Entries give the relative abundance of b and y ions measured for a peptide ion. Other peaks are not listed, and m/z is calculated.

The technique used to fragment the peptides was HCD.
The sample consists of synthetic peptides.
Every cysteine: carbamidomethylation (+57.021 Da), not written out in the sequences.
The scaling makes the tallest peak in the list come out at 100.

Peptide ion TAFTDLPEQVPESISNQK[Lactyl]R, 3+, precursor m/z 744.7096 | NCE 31
| 173.092 | 19 | b2
| 175.119 | 30 | y1
| 320.160 | 7 | b3
| 375.235 | 9 | y2
| 503.294 | 4 | y3
| 536.235 | 7 | b5
| 565.794 | 70 | y9^2
| 615.328 | 9 | y10^2
| 617.337 | 19 | y4
| 649.319 | 26 | b6
| 704.369 | 57 | y5
| 746.372 | 2 | b7
| 792.405 | 3 | y13^2
| 817.453 | 10 | y6
| 875.415 | 5 | b8
| 904.485 | 29 | y7
| 1003.473 | 8 | b9
| 1029.505 | 2 | b18^2
| 1030.518 | 1 | y17^2
| 1033.527 | 12 | y8
| 1066.037 | 1 | y18^2
| 1102.542 | 4 | b10
| 1130.580 | 100 | y9
| 1229.648 | 2 | y10

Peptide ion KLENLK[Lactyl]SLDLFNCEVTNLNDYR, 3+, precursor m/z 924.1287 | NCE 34
| 175.119 | 30 | y1
| 242.186 | 6 | b2
| 338.182 | 100 | y2
| 371.229 | 4 | b3
| 443.256 | 6 | b7^2
| 453.209 | 7 | y3
| 485.272 | 6 | b4
| 567.252 | 26 | y4
| 598.356 | 13 | b5
| 680.336 | 21 | y5
| 794.379 | 28 | y6
| 798.472 | 27 | b6
| 885.504 | 9 | b7
| 895.427 | 86 | y7
| 994.495 | 45 | y8
| 998.588 | 10 | b8
| 1113.615 | 44 | b9
| 1123.538 | 27 | y9
| 1226.699 | 21 | b10

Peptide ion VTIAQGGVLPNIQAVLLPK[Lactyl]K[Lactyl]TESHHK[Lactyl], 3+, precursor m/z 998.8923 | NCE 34
| 110.071 | 3 | y1^2
| 201.123 | 16 | b2
| 314.207 | 9 | b3
| 356.193 | 2 | y2
| 385.245 | 10 | b4
| 493.252 | 1 | y3
| 513.303 | 3 | b5
| 570.325 | 2 | b6
| 654.333 | 12 | y9^2
| 709.326 | 4 | y5
| 710.875 | 2 | y10^2
| 726.414 | 4 | b8
| 810.374 | 10 | y6
| 839.499 | 4 | b9
| 852.470 | 1 | y13^2
| 973.041 | 1 | y15^2
| 1010.490 | 10 | y7
| 1050.594 | 4 | b11
| 1078.589 | 11 | y17^2
| 1135.131 | 2 | y18^2
| 1163.678 | 3 | b12
| 1210.606 | 4 | y8
| 1307.659 | 100 | y9
| 1420.743 | 25 | y10
| 1533.827 | 23 | y11
| 1632.896 | 10 | y12
| 1703.933 | 11 | y13
| 1831.991 | 5 | y14

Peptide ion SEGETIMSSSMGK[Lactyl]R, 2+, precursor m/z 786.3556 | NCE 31
| 175.119 | 24 | y1
| 217.082 | 25 | b2
| 274.103 | 20 | b3
| 375.235 | 2 | y2
| 403.146 | 13 | b4
| 432.257 | 11 | y3
| 478.220 | 1 | y8^2
| 504.194 | 6 | b5
| 563.297 | 6 | y4
| 617.278 | 4 | b6
| 650.329 | 13 | y5
| 737.361 | 16 | y6
| 748.318 | 1 | b7
| 824.393 | 55 | y7
| 835.350 | 1 | b8
| 955.434 | 100 | y8
| 1068.518 | 19 | y9
| 1169.565 | 20 | y10
| 1298.608 | 1 | y11
| 1355.629 | 9 | y12